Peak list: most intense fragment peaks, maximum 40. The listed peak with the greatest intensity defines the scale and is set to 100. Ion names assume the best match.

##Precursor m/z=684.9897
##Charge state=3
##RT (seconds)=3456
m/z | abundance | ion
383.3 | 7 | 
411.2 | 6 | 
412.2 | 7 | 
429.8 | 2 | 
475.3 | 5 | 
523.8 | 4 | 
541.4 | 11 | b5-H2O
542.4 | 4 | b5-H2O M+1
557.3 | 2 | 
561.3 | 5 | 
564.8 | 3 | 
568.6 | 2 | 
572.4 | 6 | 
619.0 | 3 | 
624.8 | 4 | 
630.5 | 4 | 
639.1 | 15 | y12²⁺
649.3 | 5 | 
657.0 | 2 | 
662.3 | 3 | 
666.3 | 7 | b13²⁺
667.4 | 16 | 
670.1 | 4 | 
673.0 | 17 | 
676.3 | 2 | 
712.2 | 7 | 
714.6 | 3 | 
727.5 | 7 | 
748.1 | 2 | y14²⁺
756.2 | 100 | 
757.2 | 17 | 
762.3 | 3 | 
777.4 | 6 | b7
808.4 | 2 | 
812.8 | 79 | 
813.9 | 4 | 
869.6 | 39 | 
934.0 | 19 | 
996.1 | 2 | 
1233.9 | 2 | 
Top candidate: DSAWVAFPSSADPEGFEIK (prob. 60%)

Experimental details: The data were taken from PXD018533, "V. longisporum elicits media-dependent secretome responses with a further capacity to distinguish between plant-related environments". The sample analysed here came from Verticillium longisporum. Cleavage enzyme: trypsin. MS/MS on LTQ Orbitrap Velos, fragmentation by CID. Fragment masses are of low resolution, good to about 0.5 m/z.